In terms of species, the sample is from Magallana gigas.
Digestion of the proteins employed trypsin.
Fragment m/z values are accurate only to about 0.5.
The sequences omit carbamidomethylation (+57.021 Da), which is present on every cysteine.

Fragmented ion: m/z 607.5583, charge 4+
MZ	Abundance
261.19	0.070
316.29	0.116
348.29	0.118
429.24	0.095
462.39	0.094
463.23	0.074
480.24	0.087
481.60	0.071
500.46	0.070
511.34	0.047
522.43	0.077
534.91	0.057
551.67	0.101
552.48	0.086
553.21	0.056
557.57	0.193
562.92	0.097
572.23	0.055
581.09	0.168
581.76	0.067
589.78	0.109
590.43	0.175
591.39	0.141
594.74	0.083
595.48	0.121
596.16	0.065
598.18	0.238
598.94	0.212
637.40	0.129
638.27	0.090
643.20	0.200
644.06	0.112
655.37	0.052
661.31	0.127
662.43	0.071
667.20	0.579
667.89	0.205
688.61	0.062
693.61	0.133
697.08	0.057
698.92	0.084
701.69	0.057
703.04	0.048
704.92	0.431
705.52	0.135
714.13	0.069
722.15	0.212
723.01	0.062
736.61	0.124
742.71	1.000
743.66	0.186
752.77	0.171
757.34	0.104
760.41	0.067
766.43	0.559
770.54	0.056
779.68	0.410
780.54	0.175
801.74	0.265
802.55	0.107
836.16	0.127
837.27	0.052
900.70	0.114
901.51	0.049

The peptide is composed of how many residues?
Its length is 23 residues.

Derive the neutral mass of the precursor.
First m/z − 1.00728, then × 4: 2426.204 Da.

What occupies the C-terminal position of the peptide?
It is arginine (R).

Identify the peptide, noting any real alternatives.
  MALLAQELDGTCTGEHGIGLGKR (prob. 0.99)

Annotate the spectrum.
742.71: y21+++ | 667.20: y19+++ | 766.43: y22+++ | 704.92: y20+++ | 779.68: y15++ | 722.15: y14++ | 693.61: y13++ | 836.16: y16++ | 316.29: b3+ | 900.70: y17++ | 757.34: b7+ | 562.92: y11++ | 429.24: b4+ | 500.46: b5+ | 572.23: b11++ | 703.04: b13++

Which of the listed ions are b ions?
b3, b4, b5, b7, b11 and b13.

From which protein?
Probable D-lactate dehydrogenase, mitochondrial (A0A8W8JWW1), residues 436 to 458 (other genes whose proteins hold it: 1).